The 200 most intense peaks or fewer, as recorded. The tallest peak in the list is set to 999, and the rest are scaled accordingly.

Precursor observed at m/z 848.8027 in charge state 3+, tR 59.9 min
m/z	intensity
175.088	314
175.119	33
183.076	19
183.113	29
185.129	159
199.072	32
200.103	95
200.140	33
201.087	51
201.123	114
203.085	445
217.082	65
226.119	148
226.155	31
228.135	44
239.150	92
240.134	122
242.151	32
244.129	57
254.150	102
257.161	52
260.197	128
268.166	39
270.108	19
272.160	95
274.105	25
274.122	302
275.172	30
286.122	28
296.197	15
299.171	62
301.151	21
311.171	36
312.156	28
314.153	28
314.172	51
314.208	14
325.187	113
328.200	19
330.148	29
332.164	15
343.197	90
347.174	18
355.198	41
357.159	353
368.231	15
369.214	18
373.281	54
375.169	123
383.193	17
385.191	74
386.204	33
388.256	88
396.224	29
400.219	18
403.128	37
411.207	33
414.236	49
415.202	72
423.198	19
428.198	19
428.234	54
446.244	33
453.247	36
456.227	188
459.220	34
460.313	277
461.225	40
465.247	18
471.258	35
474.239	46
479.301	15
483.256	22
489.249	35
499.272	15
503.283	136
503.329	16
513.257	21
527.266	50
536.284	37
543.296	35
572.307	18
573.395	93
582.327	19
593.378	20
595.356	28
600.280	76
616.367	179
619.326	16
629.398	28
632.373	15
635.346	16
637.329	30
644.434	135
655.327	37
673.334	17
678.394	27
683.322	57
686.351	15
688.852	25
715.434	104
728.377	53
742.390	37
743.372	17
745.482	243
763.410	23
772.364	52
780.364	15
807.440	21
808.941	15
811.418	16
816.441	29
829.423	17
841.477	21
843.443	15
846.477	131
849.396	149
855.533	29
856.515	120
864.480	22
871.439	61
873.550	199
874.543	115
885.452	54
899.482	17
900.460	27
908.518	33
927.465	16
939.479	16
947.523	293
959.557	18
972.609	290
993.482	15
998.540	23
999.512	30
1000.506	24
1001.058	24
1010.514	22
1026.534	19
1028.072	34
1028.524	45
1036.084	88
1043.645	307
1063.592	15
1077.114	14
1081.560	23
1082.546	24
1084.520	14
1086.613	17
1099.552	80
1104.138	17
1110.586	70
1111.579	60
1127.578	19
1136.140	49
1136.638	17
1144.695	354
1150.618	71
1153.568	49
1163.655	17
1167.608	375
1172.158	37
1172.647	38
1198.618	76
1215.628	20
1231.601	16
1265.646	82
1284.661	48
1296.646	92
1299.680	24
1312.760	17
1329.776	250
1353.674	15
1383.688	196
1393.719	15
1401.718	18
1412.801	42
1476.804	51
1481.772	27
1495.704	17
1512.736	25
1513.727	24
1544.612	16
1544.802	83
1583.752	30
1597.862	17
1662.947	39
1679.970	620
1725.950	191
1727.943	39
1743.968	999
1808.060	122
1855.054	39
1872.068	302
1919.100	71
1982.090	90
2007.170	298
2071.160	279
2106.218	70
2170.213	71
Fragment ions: 260.197 is y2+ +LK, 373.281 is y3+ +I, 460.313 is y4+ +S, 573.395 is y5+ +I, 644.434 is y6+ +A, 745.482 is y7+ +T, 972.609 is y9+ +VQ, 1043.645 is y10+ +A, 1144.695 is y11+ +T, 1329.776 is y13+ +GQ, 1476.804 is y14+ +M[+15.9949], 1743.968 is y17+ +PGL, 1872.068 is y18+ +K, 2071.160 is y20+ +AQ, 1036.084 is y20++, 2170.213 is y21+ +V, 1136.140 is y22++ +T, 203.085 is b2+ +MA, 274.122 is b3+ +A, 375.169 is b4+ +T, 474.239 is b5+ +V, 673.334 is b7+ +AQ, 1215.628 is b12+, 900.460 is b18++, 314.208 is y6-NH3++, 855.533 is y8-H2O+, 856.515 is y8-NH3+, 1679.970 is y17-CH4SO+, 1725.950 is y17-H2O+, 1808.060 is y18-CH4SO+, 2007.170 is y20-CH4SO+, 2106.218 is y21-CH4SO+, 1077.114 is y21-NH3++, 1104.138 is y22-CH4SO++, 357.159 is b4-H2O+, 456.227 is b5-H2O+, 527.266 is b6-H2O+, 655.327 is b7-H2O+, 1383.688 is b14-NH3+, 175.088 is a2+, 347.174 is a4+, 446.244 is a5+, 183.113 is TV-H2O internal, 200.103 is AQ internal, 200.140 is VQ-CO internal, 201.123 is TV internal, 226.119 is AAT-H2O internal, 226.155 is KP internal, 228.135 is VQ internal, 244.129 is AAT internal, 254.150 is ATV-H2O internal, 257.161 is QK internal, 268.166 is PGL internal, 272.160 is ATV internal, 299.171 is VAQ internal, 301.151 is QTA internal, 328.200 is AQK internal, 343.197 is AATV internal, 400.219 is TVAQ internal, 414.236 is QTAI internal, 415.202 is PGLM[+15.9949] internal, 600.280 is PGLM[+15.9949]GQ internal, 1136.638 is y22++ iso1
Shortlist: {"MAATVAQKPGLM[+15.9949]GQTAVQTAISILK": "very high"}
Modifications: oxidation on M12 | Chemical formula: C110H194N30O34S2 | Calculated mass: 2543.3815 Da | Explained intensity: 59% | Bonds covered: 17 of 24 | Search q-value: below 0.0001 | Residues whose order the peaks leave open: M1-A2, A6-Q7, P9-L11, G13-Q14, V17-Q18, L24-K25
Likely also present: IAESEGYTMVLDLQK (2+), giving 185.129 is b2+, 275.172 is y2+, 314.172 is b3+, 388.256 is y3+, 503.283 is y4+, 616.367 is y5+, 715.434 is y6+, 846.477 is y7+, 947.523 is y8+, 1110.586 is y9+, 1167.608 is y10+, 1296.646 is y11+

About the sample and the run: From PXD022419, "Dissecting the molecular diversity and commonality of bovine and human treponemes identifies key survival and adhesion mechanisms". Conditions of this sample: organism: Treponema phagedenis; material: cell pellet. Proteins were cut into peptides with trypsin. Measurements were performed with Q Exactive as the instrument.